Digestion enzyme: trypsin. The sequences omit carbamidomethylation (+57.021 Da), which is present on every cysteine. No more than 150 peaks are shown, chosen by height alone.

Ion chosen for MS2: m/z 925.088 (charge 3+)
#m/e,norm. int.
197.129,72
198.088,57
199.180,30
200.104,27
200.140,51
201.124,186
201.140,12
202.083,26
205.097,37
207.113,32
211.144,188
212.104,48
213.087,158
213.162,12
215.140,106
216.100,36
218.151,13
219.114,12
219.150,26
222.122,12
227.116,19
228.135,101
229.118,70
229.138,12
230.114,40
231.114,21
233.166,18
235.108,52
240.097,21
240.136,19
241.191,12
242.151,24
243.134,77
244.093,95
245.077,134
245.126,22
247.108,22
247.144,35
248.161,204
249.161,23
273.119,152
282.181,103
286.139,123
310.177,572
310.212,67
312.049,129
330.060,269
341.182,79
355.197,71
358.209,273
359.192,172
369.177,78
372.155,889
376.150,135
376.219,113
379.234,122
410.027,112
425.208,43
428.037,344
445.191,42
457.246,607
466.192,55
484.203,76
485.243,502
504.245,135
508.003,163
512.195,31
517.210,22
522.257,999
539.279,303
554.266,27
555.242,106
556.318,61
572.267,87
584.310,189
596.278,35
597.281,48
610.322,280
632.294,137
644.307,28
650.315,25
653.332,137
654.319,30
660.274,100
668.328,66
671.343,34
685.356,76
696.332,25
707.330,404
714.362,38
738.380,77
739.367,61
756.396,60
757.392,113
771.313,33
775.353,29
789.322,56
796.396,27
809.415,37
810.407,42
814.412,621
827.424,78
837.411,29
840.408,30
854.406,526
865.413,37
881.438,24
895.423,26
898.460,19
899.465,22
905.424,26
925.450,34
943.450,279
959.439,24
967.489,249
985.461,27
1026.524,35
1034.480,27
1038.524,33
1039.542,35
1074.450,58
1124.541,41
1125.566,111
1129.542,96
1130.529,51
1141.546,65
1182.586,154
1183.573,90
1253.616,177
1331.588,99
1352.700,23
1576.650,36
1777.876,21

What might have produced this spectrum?
(pyro)-QYPIVSIEDGLDESDWEGFAYQTK [99%]

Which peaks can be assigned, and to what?
248.161 y2; 376.219 y3; 539.279 y4; 610.322 y5; 757.392 y6; 814.412 y7; 943.450 y8; 1129.542 y9; 1331.588 y11; 372.155 b3; 485.243 b4; 584.310 b5; 671.343 b6; 358.209 y3-H2O; 359.192 y3-NH3; 522.257 y4-NH3; 739.367 y6-H2O; 796.396 y7-H2O; 653.332 b6-H2O; 654.319 b6-NH3; 247.108 a2; 457.246 a4; 556.318 a5; 286.139 internal DGL; 310.212 internal PIV

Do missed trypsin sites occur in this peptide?
None present.

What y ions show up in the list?
y2, y3, y4, y5, y6, y7, y8, y9 and y11.